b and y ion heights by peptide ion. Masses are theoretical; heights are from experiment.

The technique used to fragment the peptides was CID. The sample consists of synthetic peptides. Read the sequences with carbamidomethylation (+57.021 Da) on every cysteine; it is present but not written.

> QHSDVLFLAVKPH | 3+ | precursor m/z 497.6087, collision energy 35
```
1. 156.077 <6> y(1)
2. 191.116 <3> y(3) 2+
3. 234.596 <1> b(4) 2+
4. 240.650 <9> y(4) 2+
5. 253.130 <18> y(2)
6. 266.125 <3> b(2)
7. 276.169 <19> y(5) 2+
8. 284.130 <3> b(5) 2+
9. 332.711 <25> y(6) 2+
10. 340.672 <6> b(6) 2+
11. 353.157 <1> b(3)
12. 381.224 <16> y(3)
13. 406.245 <24> y(7) 2+
14. 414.206 <7> b(7) 2+
15. 462.787 <28> y(8) 2+
16. 468.184 <4> b(4)
17. 470.748 <29> b(8) 2+
18. 480.293 <100> y(4)
19. 506.267 <3> b(9) 2+
20. 512.321 <7> y(9) 2+
21. 551.330 <69> y(5)
22. 555.801 <3> b(10) 2+
23. 567.252 <5> b(5)
24. 569.835 <6> y(10) 2+
25. 613.351 <48> y(11) 2+
26. 619.848 <3> b(11) 2+
27. 664.414 <35> y(6)
28. 668.375 <6> b(12) 2+
29. 680.336 <5> b(6)
30. 681.880 <6> y(12) 2+
31. 811.482 <25> y(7)
32. 827.405 <7> b(7)
33. 924.567 <4> y(8)
34. 940.489 <1> b(8)
```

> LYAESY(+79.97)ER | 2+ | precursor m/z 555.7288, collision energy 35
```
1. 277.155 <30> b(2)
2. 304.162 <3> y(2)
3. 348.192 <11> b(3)
4. 417.655 <4> y(6) 2+
5. 477.234 <11> b(4)
6. 499.187 <11> y(7) 2+
7. 547.191 <27> y(3)
8. 634.223 <28> y(4)
9. 763.266 <8> y(5)
10. 834.303 <100> y(6)
11. 997.366 <4> y(7)
```

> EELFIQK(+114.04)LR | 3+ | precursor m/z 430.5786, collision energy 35
```
1. 175.119 <3> y(1)
2. 288.203 <6> y(2)
3. 329.703 <12> y(4) 2+
4. 386.245 <100> y(5) 2+
5. 459.780 <48> y(6) 2+
6. 501.766 <15> b(7) 2+
7. 516.322 <19> y(7) 2+
8. 530.341 <22> y(3)
9. 558.308 <3> b(8) 2+
10. 658.399 <4> y(4)
11. 760.388 <2> b(6)
```